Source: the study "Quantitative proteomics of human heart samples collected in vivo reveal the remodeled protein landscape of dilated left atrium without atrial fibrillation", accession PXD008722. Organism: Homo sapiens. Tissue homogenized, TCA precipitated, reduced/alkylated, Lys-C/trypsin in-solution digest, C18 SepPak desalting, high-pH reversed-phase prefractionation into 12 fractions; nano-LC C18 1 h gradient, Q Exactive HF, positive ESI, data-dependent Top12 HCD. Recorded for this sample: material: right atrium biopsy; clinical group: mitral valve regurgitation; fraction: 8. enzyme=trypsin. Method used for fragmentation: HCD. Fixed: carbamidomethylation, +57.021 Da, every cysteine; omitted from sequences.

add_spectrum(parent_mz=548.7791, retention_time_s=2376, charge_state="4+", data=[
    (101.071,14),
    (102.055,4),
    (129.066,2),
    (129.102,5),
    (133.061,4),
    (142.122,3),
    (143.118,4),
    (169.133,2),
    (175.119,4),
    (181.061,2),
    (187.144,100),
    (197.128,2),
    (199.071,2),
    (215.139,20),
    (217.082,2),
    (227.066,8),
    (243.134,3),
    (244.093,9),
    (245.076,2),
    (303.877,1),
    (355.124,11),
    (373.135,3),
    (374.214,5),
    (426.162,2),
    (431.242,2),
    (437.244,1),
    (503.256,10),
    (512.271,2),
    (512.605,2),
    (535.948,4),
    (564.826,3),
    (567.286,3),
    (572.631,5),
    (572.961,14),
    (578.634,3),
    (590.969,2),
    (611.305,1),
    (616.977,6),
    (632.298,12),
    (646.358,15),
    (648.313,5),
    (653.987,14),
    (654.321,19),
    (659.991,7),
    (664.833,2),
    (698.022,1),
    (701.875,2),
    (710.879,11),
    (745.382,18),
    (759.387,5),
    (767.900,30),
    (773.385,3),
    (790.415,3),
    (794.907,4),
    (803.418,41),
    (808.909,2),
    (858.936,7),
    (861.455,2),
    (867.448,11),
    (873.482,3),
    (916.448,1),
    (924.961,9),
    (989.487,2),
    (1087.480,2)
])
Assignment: TLEDQANEYRVKLEEAQR
Probability: 99%
PTMs: none
Chemical formula: C92H150N28O34
Calculated mass: 2191.0869 Da
Error: +0.2 ppm
From protein: Myosin-6 (MYH6, P13533)
Location: 1253-1270
Protein's organism: Homo sapiens
What each peak is: 175.119 y1 +R; 374.214 y3 +AQ; 503.256 y4 +E; 632.298 y5 +E; 745.382 y6 +L; 873.482 y7 +K; 437.244 y7(2+); 564.826 y9(2+) +RV; 646.358 y10(2+) +Y; 431.242 y10(3+); 710.879 y11(2+) +E; 767.900 y12(2+) +N; 512.271 y12(3+); 803.418 y13(2+) +A; 535.948 y13(3+); 867.448 y14(2+) +Q; 578.634 y14(3+); 924.961 y15(2+) +D; 616.977 y15(3+); 989.487 y16(2+) +E; 659.991 y16(3+); 215.139 b2 +TL; 701.875 y11-H2O(2+); 759.387 y12-NH3(2+); 794.907 y13-NH3(2+); 858.936 y14-NH3(2+); 916.448 y15-NH3(2+); 197.128 b2-H2O; 187.144 a2; 217.082 internal ED-CO; 227.066 internal ED-H2O; 243.134 internal LE; 244.093 internal DQ; 245.076 internal ED; 355.124 internal EDQ-H2O; 373.135 internal EDQ; 101.071 Q immonium; 102.055 E immonium; 512.605 y12(3+) iso1